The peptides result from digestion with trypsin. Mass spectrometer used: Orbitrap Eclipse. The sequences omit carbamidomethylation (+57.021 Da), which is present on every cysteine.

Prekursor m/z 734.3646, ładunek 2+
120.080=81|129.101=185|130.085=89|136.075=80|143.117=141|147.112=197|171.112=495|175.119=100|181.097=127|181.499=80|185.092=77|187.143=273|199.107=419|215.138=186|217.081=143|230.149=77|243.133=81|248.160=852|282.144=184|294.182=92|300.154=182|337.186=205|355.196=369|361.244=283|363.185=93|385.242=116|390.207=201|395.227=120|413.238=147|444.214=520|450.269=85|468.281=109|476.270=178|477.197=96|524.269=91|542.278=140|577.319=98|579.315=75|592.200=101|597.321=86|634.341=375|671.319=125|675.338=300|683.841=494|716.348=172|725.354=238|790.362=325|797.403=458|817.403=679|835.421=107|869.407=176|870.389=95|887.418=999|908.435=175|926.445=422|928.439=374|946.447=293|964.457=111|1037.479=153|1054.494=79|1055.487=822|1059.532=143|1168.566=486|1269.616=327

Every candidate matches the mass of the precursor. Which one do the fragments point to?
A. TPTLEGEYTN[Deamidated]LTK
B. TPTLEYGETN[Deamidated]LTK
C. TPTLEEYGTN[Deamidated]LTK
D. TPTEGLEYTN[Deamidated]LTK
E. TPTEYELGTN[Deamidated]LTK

C.

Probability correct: 99%
Matched peaks:
m/z 147.112: y1
m/z 248.160: y2
m/z 361.244: y3
m/z 476.270: y4
m/z 577.319: y5
m/z 634.341: y6
m/z 797.403: y7
m/z 926.445: y8
m/z 1055.487: y9
m/z 1168.566: y10
m/z 1269.616: y11
m/z 683.841: y12++
m/z 199.107: b2
m/z 300.154: b3
m/z 413.238: b4
m/z 542.278: b5
m/z 671.319: b6
m/z 129.101: y1-H2O
m/z 130.085: y1-NH3
m/z 230.149: y2-H2O
m/z 908.435: y8-H2O
m/z 1037.479: y9-H2O
m/z 181.097: b2-H2O
m/z 282.144: b3-H2O
m/z 395.227: b4-H2O
m/z 524.269: b5-H2O
m/z 171.112: a2
m/z 385.242: a4
m/z 725.354: parent-H2O++
m/z 187.143: internal TL-CO
m/z 215.138: internal TL
m/z 217.081: internal TN[Deamidated]
m/z 243.133: internal LE
m/z 136.075: immonium Y